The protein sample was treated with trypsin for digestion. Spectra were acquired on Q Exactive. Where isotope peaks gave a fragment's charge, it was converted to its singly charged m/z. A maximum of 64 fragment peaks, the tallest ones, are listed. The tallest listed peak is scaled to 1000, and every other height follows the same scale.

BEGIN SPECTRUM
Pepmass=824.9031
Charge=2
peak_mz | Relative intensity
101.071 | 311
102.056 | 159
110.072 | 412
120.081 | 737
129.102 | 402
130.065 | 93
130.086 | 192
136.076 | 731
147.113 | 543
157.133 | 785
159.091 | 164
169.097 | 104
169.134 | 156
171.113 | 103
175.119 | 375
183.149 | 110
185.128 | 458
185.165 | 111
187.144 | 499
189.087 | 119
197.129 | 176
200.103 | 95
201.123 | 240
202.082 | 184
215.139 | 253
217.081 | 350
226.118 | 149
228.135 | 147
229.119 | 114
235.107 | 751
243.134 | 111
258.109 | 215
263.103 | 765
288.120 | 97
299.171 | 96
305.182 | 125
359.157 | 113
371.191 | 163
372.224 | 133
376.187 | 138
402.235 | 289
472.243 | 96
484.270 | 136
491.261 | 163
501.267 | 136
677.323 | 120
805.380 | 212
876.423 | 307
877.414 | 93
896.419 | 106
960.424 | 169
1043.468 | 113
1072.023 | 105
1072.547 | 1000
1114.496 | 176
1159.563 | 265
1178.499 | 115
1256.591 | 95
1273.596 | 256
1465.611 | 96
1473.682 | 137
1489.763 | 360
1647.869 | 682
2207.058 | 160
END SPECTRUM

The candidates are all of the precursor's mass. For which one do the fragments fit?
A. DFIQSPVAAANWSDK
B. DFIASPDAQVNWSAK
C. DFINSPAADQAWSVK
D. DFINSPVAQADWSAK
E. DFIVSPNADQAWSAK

(D)
Count the b and y ions that match: 4 for A, 6 for B, 6 for C, 11 for D and 8 for E.

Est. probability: 99%
Peak identities: 1072.547 (y10); 263.103 (b2); 235.107 (a2); 120.081 (F immonium); 147.113 (y1); 129.102 (y1-18); 101.071 (Q immonium); 876.423 (y8); 1159.563 (y11); 1273.596 (y12); 201.123 (y2-17); 805.380 (y7); 130.086 (y1-17); 159.091 (W immonium); 491.261 (y4); 376.187 (b3); 305.182 (y3); 677.323 (y6); 299.171 (VAQ internal); 1256.591 (y12-17)